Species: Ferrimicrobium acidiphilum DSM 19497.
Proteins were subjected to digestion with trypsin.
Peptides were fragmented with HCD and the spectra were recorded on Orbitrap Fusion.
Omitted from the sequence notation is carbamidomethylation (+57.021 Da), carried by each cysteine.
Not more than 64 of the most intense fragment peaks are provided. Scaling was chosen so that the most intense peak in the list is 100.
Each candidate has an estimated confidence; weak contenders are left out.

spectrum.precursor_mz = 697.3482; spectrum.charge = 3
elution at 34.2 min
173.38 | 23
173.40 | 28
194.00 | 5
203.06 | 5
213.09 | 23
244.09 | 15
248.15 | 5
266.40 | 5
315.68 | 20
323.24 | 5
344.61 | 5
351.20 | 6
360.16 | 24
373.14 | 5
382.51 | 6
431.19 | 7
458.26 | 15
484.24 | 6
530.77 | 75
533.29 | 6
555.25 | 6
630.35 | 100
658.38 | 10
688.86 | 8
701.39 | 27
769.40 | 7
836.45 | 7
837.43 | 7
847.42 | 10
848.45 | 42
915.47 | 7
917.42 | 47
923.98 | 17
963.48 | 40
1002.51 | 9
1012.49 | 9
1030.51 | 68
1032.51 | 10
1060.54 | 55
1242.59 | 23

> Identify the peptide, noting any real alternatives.
DQESLKTDIPDFAPGDTLK
Est. probability: 99%

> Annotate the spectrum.
  213.09 PD internal
  244.09 b2+
  315.68 y6++
  351.20 y7++
  360.16 PDF internal
  373.14 b3+
  458.26 y4-H2O+
  484.24 PGDTL internal
  530.77 y10++
  533.29 y5+
  555.25 b5-H2O+
  630.35 y6+
  701.39 y7+
  848.45 y8+
  915.47 y17-NH3++
  917.42 b8+
  923.98 y17++
  963.48 y9+
  1002.51 a9+
  1012.49 b9-H2O+
  1030.51 b9+
  1060.54 y10+
  1242.59 b11+

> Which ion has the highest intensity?
It is y6+ at m/z 630.35: the last 6 residues (PGDTLK), charge 1+.

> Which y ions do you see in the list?
y5, y6, y7, y8, y9, y10 and y17.